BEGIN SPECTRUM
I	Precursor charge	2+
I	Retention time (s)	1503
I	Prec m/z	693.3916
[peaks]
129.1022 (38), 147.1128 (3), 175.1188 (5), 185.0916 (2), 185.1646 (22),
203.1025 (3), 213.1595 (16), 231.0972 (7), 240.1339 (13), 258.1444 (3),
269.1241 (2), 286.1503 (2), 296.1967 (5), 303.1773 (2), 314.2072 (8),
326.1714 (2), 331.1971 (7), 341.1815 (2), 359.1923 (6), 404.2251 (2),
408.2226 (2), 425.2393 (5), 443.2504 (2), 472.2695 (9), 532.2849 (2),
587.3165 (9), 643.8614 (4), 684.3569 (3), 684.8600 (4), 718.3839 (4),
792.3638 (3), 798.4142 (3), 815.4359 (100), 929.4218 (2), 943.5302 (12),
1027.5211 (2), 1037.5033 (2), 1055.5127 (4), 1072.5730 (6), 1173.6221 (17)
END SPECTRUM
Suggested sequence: VITEKPSVQTQR (confident)
Mods: none; Molecular formula: C59H104N18O20; Monoisotopic mass: 1384.7674 Da; Intensity explained: 79%; Cleavages seen: 10 of 11; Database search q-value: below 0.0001; Order not shown by the fragments: S7-V8
Marked peaks:
175.1188  y1+
303.1773  y2+
404.2251  y3+
532.2849  y4+
718.3839  y6+
815.4359  y7+
408.2226  y7++
943.5302  y8+
472.2695  y8++
1072.5730  y9+
1173.6221  y10+
587.3165  y10++
643.8614  y11++
213.1595  b2+
314.2072  b3+
443.2504  b4+
286.1503  y2-NH3+
798.4142  y7-NH3+
296.1967  b3-H2O+
425.2393  b4-H2O+
185.1646  a2+
185.0916  internal PS
203.1025  internal TE-CO
231.0972  internal TE
240.1339  internal EK-H2O
258.1444  internal EK
341.1815  internal TEK-H2O
359.1923  internal TEK

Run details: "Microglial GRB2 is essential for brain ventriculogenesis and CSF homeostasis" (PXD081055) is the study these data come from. The sample was obtained from Mus musculus. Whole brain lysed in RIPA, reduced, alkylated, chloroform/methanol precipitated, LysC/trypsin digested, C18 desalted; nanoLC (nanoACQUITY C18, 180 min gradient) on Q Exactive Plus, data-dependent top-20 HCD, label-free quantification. Sample details: material: whole brain; genotype: wild type (Grb2 fl/fl control). Protein cleavage by trypsin. MS/MS on Q Exactive Plus, fragmentation by HCD.